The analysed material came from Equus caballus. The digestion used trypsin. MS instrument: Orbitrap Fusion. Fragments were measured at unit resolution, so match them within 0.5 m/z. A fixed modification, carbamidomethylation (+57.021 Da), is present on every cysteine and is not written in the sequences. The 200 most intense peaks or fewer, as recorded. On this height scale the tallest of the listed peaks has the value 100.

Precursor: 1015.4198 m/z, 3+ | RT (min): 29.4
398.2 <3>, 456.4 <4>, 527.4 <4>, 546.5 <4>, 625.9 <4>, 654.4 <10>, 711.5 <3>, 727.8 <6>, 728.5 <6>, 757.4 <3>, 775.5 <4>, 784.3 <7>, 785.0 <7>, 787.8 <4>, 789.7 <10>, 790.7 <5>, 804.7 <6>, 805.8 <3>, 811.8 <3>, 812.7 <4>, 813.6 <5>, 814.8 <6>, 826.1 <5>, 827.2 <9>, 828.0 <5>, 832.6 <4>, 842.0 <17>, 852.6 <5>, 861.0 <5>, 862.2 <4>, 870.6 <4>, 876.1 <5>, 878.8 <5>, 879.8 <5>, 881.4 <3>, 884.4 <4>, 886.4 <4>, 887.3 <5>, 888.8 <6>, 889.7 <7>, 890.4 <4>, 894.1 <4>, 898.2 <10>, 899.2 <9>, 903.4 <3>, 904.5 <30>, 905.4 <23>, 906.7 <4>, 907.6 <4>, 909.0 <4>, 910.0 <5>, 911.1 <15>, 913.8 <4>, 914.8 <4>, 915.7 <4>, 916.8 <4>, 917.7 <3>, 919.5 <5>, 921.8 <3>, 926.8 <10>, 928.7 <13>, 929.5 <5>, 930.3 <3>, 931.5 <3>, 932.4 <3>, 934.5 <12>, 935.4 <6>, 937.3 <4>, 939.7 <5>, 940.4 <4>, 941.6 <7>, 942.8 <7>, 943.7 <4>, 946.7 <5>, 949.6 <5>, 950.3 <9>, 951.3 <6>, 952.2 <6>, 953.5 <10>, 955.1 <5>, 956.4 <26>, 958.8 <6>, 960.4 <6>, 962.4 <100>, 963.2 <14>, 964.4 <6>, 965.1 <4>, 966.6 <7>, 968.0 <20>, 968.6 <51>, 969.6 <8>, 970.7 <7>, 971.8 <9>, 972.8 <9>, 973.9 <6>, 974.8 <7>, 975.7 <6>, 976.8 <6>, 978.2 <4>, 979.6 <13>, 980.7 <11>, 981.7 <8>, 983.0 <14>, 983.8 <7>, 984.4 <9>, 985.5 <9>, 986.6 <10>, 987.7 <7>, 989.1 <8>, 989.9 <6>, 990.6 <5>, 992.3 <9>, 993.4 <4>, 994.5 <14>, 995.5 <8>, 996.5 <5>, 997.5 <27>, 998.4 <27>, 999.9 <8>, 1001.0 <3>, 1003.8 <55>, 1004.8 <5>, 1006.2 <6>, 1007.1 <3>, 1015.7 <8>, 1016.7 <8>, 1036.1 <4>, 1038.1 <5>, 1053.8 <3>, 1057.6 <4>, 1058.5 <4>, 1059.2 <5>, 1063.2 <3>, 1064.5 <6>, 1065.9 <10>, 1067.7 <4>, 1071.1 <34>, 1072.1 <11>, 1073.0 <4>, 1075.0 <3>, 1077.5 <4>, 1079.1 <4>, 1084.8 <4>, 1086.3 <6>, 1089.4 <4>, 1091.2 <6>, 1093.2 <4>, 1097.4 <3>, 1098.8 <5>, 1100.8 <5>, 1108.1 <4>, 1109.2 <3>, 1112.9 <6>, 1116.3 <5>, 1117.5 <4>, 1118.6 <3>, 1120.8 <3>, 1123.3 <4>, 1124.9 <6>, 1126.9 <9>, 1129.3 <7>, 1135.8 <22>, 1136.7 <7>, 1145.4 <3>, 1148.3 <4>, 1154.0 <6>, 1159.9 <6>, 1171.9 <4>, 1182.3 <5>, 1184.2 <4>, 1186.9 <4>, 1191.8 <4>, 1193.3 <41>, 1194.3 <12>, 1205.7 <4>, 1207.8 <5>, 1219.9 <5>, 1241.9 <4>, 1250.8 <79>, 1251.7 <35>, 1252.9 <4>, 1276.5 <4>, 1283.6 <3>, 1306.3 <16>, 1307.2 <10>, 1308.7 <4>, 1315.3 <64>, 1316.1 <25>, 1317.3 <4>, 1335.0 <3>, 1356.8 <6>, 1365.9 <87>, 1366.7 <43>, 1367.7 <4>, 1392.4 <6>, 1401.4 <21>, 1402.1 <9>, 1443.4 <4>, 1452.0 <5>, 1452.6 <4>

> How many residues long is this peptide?
Residue count: 28.

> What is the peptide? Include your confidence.
1. AATATEDDEDDDIDLFGSDEEEDKEAAK - 0.99

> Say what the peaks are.
1365.9 y24++ | 1250.8 y22++ | 1315.3 y23++ | 1193.3 y21++ | 1071.1 y19++ | 904.5 b9 | 956.4 y17++ | 1135.8 y20++ | 1401.4 y25++ | 842.0 y15++ | 911.1 y24+++ | 934.5 y25+++ | 654.4 y12++